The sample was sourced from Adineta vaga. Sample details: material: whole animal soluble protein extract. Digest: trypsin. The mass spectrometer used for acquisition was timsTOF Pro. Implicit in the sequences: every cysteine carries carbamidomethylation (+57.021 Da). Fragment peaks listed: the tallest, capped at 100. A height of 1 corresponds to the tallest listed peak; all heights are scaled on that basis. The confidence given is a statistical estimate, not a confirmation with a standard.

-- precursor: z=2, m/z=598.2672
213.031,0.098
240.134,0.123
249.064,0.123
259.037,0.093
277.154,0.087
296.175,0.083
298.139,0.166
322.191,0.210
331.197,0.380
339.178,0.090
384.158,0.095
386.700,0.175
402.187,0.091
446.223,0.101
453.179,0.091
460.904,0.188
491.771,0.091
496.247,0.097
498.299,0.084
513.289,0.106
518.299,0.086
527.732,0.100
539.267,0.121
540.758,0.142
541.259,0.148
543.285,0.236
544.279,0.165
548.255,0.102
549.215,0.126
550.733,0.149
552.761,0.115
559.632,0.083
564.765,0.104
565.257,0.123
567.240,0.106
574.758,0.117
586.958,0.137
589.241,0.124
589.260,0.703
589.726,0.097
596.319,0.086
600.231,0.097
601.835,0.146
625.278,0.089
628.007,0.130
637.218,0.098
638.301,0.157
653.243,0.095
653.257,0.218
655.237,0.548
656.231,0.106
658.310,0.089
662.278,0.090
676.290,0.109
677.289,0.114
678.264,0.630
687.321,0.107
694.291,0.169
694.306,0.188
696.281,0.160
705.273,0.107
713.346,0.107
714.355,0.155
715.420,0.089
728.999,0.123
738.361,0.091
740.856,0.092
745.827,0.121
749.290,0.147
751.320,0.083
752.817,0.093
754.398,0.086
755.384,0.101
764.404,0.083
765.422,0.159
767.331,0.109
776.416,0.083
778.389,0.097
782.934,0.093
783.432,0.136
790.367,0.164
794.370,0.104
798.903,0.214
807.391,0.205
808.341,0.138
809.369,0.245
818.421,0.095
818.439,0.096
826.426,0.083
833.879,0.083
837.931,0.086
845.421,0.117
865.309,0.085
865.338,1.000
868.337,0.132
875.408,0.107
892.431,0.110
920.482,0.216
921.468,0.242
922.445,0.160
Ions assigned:
331.197 → y3
446.223 → y4
543.285 → y5
694.306 → y6
807.391 → y7
920.482 → y8
540.758 → y9(2+)
653.257 → b5
865.338 → b7
676.290 → y6-18
677.289 → y6-17
790.367 → y7-17
589.260 → parent-18(2+)
541.259 → y9(2+) 13C
Proposed sequence: DCLLEPDPSK and a sodium ion in place of a proton (+21.982 Da), position not fixed by the fragments - 0.90
Measured neutral mass: 1194.520 Da